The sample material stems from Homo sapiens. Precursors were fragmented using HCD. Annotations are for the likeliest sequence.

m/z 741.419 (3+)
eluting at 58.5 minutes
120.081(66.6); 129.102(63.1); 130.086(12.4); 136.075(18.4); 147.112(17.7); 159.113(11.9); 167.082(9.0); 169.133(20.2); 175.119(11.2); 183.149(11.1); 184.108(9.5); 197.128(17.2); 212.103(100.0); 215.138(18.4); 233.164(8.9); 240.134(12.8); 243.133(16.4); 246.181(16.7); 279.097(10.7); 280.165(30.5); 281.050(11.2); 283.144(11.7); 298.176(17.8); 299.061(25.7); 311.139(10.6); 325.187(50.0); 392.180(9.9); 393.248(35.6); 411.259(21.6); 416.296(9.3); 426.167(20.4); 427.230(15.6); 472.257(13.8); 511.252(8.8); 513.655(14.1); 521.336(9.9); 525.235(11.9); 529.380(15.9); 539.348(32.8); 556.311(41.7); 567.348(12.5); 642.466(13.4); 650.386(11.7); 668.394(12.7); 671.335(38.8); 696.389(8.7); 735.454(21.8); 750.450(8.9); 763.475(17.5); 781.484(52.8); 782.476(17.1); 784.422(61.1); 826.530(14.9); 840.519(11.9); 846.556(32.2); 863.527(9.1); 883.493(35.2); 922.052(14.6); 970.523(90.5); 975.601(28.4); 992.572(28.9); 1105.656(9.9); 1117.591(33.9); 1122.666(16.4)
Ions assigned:
147.11  y(1)
246.18  y(2)
393.25  y(3)
197.13  y(3)²⁺
556.31  y(4)
671.34  y(5)
784.42  y(6)
883.49  y(7)
970.52  y(8)
1117.59  y(9)
243.13  b(2)
567.35  b(5)
668.39  b(6)
781.48  b(7)
992.57  b(9)
1105.66  b(10)
129.10  y(1)-H2O
130.09  y(1)-NH3
650.39  b(6)-H2O
763.48  b(7)-H2O
215.14  a(2)
184.11  int(PN-CO)
212.10  int(PN)
279.10  int(DY)
280.17  int(PVT-H2O)
283.14  int(YF-CO)
298.18  int(PVT)
311.14  int(YF)
325.19  int(LPN)
392.18  int(IDY)
411.26  int(PVTL)
426.17  int(DYF)
472.26  int(PNLF)
525.24  int(DYFV)
120.08  immonium F
136.08  immonium Y
Assignment: LEKPVTLPNLFSVIDYFVK
Assignment confidence: very high, 99%
Other candidates: none in contention
Elemental formula: C108H168N22O28
Theoretical neutral mass: 2221.2398 Da
Matched intensity: 71%
Organism: Homo sapiens
Probable second peptide in the scan: RIFQERLKITALPLYFEGFLLIKR (4+, m/z 741.94): y(1) 175.12, y(3) 416.30, y(4) 529.38, y(5) 642.47, y(7) 846.56, y(8) 975.60, y(9) 1122.67